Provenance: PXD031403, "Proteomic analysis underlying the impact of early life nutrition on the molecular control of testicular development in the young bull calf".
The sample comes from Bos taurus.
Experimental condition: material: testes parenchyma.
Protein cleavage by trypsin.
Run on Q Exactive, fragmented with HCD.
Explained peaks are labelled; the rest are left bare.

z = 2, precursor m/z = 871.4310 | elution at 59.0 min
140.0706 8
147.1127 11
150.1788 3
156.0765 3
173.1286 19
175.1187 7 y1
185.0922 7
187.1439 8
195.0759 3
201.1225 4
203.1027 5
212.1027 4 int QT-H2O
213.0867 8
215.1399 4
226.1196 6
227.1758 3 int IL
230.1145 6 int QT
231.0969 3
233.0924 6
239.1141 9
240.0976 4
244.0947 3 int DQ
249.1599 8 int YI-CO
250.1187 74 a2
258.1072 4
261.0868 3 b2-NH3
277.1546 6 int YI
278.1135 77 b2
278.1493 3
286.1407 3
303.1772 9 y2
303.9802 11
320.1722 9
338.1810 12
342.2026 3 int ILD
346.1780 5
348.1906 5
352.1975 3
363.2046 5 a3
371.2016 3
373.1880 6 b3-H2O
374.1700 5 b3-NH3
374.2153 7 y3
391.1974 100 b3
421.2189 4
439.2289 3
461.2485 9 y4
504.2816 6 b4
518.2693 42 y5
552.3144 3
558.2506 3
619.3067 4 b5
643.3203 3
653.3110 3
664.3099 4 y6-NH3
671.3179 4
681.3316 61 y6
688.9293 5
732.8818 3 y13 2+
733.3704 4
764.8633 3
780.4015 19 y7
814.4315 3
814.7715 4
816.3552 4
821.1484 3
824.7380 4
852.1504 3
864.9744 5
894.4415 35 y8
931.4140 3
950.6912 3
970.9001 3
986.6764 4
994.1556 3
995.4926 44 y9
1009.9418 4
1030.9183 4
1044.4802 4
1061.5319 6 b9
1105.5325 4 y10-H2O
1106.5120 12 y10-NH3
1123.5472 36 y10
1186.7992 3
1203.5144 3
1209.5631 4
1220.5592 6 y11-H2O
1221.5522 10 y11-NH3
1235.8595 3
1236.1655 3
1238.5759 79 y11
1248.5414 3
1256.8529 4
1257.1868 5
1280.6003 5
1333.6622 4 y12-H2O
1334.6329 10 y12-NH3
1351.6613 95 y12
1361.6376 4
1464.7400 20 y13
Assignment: NYILDQTNVYGSAQR
Confidence: 0.99
Competing matches: none in contention
Mods: none; Molecular formula: C75H116N22O26; Monoisotopic mass: 1740.8431 Da; Mass error: +2.5 ppm; Matched intensity: 74%; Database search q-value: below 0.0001; Organism: Bos taurus; Precursor neutral mass: 1740.847 Da; Residues the ladder does not order: N1-Y2